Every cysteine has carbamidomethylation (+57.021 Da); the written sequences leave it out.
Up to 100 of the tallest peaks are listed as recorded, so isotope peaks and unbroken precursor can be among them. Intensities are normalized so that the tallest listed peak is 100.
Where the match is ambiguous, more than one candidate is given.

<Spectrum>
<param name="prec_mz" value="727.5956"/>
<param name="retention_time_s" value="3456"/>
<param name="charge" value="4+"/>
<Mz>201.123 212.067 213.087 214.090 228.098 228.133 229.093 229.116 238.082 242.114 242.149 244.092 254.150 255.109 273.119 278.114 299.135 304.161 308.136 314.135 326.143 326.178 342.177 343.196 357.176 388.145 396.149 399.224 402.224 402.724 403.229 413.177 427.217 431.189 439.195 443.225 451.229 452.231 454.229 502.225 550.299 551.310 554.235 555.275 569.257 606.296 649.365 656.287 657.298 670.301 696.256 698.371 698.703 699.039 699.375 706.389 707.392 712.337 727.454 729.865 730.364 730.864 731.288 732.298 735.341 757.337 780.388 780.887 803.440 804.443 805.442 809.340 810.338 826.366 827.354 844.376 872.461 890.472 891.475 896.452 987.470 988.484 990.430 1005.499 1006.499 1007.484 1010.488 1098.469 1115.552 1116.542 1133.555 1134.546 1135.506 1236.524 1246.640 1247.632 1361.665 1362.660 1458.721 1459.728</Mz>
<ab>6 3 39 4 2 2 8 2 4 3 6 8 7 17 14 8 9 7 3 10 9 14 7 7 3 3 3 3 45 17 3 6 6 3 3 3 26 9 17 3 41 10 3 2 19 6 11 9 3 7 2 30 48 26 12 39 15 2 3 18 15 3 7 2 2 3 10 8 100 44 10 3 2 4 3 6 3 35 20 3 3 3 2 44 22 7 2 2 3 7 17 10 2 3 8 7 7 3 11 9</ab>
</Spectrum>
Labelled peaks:
304.161: y2
451.229: y3
550.299: y4
649.365: y5
706.389: y6
803.440: y7
402.224: y7++
890.472: y8
1005.499: y9
1133.555: y10
1246.640: y11
1361.665: y12
1458.721: y13
729.865: y13++
780.388: y14++
273.119: b3
431.189: b5
502.225: b6
731.288: b8
844.376: b9
872.461: y8-H2O
1115.552: y10-H2O
255.109: b3-H2O
326.143: b4-H2O
413.177: b5-H2O
826.366: b9-H2O
827.354: b9-NH3
201.123: internal DL-CO
213.087: internal PD
228.133: internal NL
229.093: internal NN
229.116: internal DL
242.114: internal SPG
242.149: internal LQ
244.092: internal QD
254.150: internal PGV
278.114: internal YN
314.135: internal TPD
342.177: internal NNL
357.176: internal DLQ
388.145: internal SAND
427.217: internal LTPD
443.225: internal NNLT
454.229: internal PDLQ
569.257: internal PDLQD
656.287: internal PDLQDS
214.090: internal PD isotope
402.724: y7++ isotope
403.229: y7++ 2nd isotope
452.231: y3 isotope
707.392: y6 isotope
730.364: y13++ isotope
730.864: y13++ 2nd isotope
732.298: b8 isotope
780.887: y14++ isotope
804.443: y7 isotope
805.442: y7 2nd isotope
891.475: y8 isotope
1006.499: y9 isotope
1362.660: y12 isotope
1459.728: y13 isotope
Top hit: ANSASANDLYNNLTPDLQDSPGVVFER
Confidence: strong, 90%
Lower-ranked matches: none in contention
Chemical formula: C124H191N35O46
Calculated monoisotopic mass: 2906.3682 Da
Error: -5.1 ppm
Bonds covered: 18 of 26
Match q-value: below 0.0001
Organism: Caulobacter vibrioides

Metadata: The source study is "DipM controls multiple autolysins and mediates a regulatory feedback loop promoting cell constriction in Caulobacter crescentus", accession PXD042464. The sample comes from Caulobacter vibrioides. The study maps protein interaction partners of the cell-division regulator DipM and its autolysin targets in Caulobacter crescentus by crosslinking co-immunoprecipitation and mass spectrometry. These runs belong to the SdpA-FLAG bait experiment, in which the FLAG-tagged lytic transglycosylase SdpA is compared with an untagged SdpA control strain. The sample: strain: NA1000 derivative; material: cells; extract: anti-FLAG co-immunoprecipitation after formaldehyde crosslinking. Proteins were digested with trypsin. The fragmentation method was HCD, and the measurements were made on Q Exactive Plus.